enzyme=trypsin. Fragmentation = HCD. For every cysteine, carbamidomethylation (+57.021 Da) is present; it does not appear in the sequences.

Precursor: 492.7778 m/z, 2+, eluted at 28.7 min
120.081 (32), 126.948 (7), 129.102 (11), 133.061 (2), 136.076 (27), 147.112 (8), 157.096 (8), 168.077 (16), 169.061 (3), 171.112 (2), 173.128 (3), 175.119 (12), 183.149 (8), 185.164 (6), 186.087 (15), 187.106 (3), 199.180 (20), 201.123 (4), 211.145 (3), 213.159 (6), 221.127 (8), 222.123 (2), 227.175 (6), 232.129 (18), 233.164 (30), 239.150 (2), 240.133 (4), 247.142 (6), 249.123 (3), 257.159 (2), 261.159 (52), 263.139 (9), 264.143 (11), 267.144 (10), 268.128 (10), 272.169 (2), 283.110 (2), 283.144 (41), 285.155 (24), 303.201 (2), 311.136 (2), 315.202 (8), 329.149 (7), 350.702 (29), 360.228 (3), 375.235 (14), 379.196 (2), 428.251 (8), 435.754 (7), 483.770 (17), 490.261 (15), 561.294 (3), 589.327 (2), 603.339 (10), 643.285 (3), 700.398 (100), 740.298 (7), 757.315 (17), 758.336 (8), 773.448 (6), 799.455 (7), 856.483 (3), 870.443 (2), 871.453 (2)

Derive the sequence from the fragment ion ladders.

Precursor at m/z 492.7778 and 2+, hence neutral mass 983.541 Da.

Starting from water plus a proton (19.018), the y series reads from the C-terminus:
y1 175.119: +156.101 = R
y3 375.235: +200.116 = a gap that may be L/I + S, or T + V (this step gives no order)
y4 490.261: +115.026 = tentatively D
y5 603.339: +113.078 = L/I
y6 700.398: +97.059 = P
y(n) 856.483: +156.085 = a gap that may be R, or G + V (this step gives no order)
Gap between the last y ion and the whole peptide (MH+): 128.07 = Q

b ladder, read from the N-terminal end, beginning with a proton (1.007):
b2 186.087: +185.080 = a gap that may be A + N, or G + Q (this step gives no order)
b3 285.155: +99.068 = V

Across the two ladders, b 186.087 to the complement of y 856.483: 57.01 = G

From these steps alone: QGVPL[115.026][200.116]R. Each L may be isoleucine.

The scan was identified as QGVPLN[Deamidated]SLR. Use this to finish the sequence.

115.026: N[Deamidated], 115.027 by calculation
200.116: SL, 200.116 by calculation
The whole peptide comes to 983.540 Da, against 983.541 measured.

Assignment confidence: 0.99
Annotated peaks:
700.40 → y6
350.70 → y6 2+
285.16 → b3
483.77 → parent-H2O 2+
168.08 → b2-H2O
490.26 → y4
186.09 → b2
375.24 → y3
175.12 → y1
603.34 → y5
267.14 → b3-H2O
268.13 → b3-NH3
169.06 → b2-NH3
856.48 → y8
257.16 → a3